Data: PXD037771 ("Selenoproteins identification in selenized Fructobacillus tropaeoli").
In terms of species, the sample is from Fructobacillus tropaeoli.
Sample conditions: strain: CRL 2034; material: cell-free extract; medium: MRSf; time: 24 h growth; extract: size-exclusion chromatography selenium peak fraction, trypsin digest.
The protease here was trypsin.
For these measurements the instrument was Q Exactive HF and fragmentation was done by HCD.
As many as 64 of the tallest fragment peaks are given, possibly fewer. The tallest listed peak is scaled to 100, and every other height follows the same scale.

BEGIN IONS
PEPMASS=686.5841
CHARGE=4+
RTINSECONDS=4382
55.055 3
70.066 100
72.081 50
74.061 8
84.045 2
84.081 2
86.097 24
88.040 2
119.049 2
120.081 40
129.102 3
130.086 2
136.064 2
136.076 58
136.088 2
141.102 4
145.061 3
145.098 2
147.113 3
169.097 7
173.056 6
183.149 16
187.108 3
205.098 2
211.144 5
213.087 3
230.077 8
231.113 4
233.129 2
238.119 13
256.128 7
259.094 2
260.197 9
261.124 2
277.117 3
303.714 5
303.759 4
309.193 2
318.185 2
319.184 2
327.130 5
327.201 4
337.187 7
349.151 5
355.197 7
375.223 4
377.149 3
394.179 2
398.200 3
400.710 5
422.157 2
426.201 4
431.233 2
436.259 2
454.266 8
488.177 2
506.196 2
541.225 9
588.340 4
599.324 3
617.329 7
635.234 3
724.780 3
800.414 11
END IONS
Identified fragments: {"y1": 147.113, "y1^2+": 74.061, "y2": 260.197, "y3": 375.223, "y5": 588.340, "y7": 800.414, "y7^2+": 400.710, "b2": 173.056, "b3": 230.077, "b4": 377.149, "b5": 506.196, "b6": 635.234, "y1-H2O": 129.102, "y1-NH3": 130.086, "b5-H2O": 488.177, "a1": 88.040, "a2": 145.061, "a4": 349.151, "AP-CO internal": 141.102, "AP internal": 169.097, "PI-CO internal": 183.149, "SV internal": 187.108, "GF internal": 205.098, "PI internal": 211.144, "PD internal": 213.087, "YP-CO internal": 233.129, "PAS-H2O internal": 238.119, "PAS internal": 256.128, "EE internal": 259.094, "YP internal": 261.124, "FE internal": 277.117, "PDN internal": 327.130, "PASV internal": 355.197, "EEY internal": 422.157, "PDNV internal": 426.201, "PASVV internal": 454.266, "PDNVD internal": 541.225, "PASVVY internal": 617.329, "immonium P": 70.066, "immonium V": 72.081, "immonium E-H2O": 84.045, "immonium K-NH3": 84.081, "immonium L/I": 86.097, "immonium F": 120.081, "immonium Y": 136.076}
Top candidate: DGGFEEYFTAPASVVYPIPDNVDLK
Confidence in the match: 0.90
Modified residues: none
Precursor error: +0.3 ppm
Intensity explained: 90%
Cleavages seen: 10 of 24
From protein: Threonine dehydrogenase or Mannitol dehydrogenase (Mdh) (FTRO_0013510, A0A3F3GZ18)
Species: Fructobacillus tropaeoli
Observed mass: 2742.307 Da
Stretches of unproven order: D1-G2, Y7-I18, P19-D20, N21-V22